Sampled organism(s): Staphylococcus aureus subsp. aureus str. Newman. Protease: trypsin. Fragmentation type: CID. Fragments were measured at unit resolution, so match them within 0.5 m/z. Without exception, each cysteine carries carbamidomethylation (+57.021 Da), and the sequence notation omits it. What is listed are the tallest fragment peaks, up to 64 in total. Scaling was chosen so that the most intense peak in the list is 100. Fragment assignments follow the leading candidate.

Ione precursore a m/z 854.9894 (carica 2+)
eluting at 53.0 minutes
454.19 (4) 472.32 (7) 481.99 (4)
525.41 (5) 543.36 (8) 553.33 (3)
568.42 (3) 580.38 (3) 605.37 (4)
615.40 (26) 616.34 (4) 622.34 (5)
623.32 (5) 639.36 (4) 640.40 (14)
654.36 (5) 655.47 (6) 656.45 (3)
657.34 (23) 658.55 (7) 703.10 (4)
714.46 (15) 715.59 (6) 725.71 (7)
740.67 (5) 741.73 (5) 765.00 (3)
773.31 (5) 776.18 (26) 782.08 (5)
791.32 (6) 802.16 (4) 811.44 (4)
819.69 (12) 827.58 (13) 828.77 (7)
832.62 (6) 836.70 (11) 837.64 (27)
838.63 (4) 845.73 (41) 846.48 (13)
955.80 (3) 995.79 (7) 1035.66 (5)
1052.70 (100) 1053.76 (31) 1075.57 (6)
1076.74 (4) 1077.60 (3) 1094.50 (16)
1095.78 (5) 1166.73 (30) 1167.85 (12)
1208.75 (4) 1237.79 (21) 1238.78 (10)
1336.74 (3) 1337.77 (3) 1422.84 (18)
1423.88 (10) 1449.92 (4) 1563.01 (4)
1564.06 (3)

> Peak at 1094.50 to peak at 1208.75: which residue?
Here the gap is 114.25, a match for asparagine (N) with its residue mass of 114.04.

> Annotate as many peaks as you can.
y5 615.40, y6 +V 714.46, y7 +L 827.58, y9 +PQ 1052.70, y10 +N 1166.73, y11 +A 1237.79, y13 +GQ 1422.84, y14²⁺ +K 776.18, y15²⁺ +S 819.69, b5 472.32, b6 +A 543.36, b7 +N 657.34, b11 1094.50, b12 +N 1208.75, b13 +Q 1336.74, b14 +L 1449.92, b15 +L 1563.01, y9-NH3 1035.66, b5-H2O 454.19, b6-H2O 525.41, b7-H2O 639.36, b7-NH3 640.40, precursor-H2O²⁺ 845.73, y5 13C 616.34, y6 13C 715.59, y7 13C 828.77, y9 13C 1053.76, y10 13C 1167.85, y11 13C 1238.78, b13 13C 1337.77, y13 13C 1423.88, b15 13C 1564.06

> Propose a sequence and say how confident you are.
ASKGQANPQLVNQLLK (confidence 0.99)

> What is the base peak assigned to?
m/z: 1052.70 | Ion: y9 | Description: the last 9 residues (PQLVNQLLK), charge 1+

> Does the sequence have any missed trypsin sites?
Missed cleavages: 1; C-terminal to K3.

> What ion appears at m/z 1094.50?
The peak at m/z 1094.50 comes from b11, that is, the first 11 residues (ASKGQANPQLV), charge 1+.